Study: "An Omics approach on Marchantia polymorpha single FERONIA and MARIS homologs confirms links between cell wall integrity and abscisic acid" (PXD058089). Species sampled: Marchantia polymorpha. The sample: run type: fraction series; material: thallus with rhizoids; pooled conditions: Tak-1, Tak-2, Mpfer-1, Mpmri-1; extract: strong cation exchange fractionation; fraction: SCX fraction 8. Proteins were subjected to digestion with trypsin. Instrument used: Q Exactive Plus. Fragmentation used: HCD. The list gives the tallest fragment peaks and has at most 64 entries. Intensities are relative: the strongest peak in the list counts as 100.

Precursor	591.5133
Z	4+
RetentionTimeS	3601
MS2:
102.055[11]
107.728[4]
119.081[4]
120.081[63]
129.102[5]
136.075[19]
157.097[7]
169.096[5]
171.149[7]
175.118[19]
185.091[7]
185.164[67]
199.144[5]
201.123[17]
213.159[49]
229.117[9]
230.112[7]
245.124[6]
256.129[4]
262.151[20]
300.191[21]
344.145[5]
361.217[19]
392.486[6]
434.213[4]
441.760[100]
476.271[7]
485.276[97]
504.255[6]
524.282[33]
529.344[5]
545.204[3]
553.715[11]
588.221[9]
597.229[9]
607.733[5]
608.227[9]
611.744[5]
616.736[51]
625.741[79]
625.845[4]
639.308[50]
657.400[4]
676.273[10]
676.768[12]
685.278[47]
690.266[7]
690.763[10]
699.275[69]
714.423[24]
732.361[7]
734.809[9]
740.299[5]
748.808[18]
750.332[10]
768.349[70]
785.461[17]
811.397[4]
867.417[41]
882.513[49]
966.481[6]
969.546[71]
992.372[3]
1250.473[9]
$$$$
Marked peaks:
175.118  y1
262.151  y2
361.217  y3
524.282  y4
639.308  y5
768.349  y6
867.417  y7
434.213  y7 2+
966.481  y8
230.112  b2
676.273  b6
992.372  b9
553.715  b10 2+
597.229  b11 2+
1250.473  b12
625.741  b12 2+
699.275  b13 2+
748.808  b14 2+
245.124  y2-NH3
750.332  y6-H2O
545.204  b10-NH3 2+
588.221  b11-H2O 2+
616.736  b12-H2O 2+
690.266  b13-H2O 2+
690.763  b13-NH3 2+
740.299  b14-NH3 2+
171.149  VV-CO internal
199.144  VV internal
201.123  VE-CO internal
229.117  VE internal
344.145  VED internal
102.055  Imm-E
120.081  Imm-F
136.075  Imm-Y
Best match: TQDGHHNSDNSGFVVEDYVSR - secure
Mods: none; Formula: C98H143N31O38; Explained intensity: 52%; Bonds covered: 14 of 20; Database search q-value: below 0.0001
Likely co-fragmented peptide: VISPAGQQLLR, charge 2, m/z 591.35; its peaks: b2 213.159, b3 300.191, y4 529.344, y5 657.400, y6 714.423, y7 785.461, y8 882.513, y9 969.546